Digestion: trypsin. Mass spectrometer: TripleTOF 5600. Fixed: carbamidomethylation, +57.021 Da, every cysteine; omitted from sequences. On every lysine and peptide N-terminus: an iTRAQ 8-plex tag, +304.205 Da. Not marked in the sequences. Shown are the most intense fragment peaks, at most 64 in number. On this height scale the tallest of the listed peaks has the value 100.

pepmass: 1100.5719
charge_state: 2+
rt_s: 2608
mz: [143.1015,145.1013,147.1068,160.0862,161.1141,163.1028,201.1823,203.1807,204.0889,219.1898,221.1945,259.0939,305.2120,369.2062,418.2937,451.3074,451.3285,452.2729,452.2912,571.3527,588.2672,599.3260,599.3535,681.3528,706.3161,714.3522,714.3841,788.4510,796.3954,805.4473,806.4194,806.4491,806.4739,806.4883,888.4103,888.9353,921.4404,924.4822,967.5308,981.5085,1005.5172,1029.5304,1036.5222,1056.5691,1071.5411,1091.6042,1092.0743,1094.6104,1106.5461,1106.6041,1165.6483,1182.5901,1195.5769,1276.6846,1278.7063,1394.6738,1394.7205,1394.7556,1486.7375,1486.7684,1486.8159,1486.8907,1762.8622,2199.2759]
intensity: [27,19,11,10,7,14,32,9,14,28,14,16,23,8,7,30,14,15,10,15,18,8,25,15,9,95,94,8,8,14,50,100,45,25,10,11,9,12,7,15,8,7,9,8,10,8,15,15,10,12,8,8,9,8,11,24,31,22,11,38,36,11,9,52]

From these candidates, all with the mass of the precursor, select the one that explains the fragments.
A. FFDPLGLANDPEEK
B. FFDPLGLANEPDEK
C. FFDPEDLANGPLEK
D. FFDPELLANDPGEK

The peptide is FFDPLGLANDPEEK (A). Matched ions (b and y): 10 for A, 8 for B, 4 for C and 4 for D.

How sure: confident
Marked peaks: 305.2120 is intact tag; 451.3074 is y1; 452.2729 is b1; 571.3527 is a2; 599.3535 is b2; 714.3841 is b3; 788.4510 is y4-H2O; 806.4491 is y4; 1091.6042 is p-H2O(2+); 1092.0743 is p-NH3(2+); 1094.6104 is b7; 1106.5461 is y7; 1165.6483 is b8; 1276.6846 is y9; 1394.7205 is b10; 1486.8159 is y11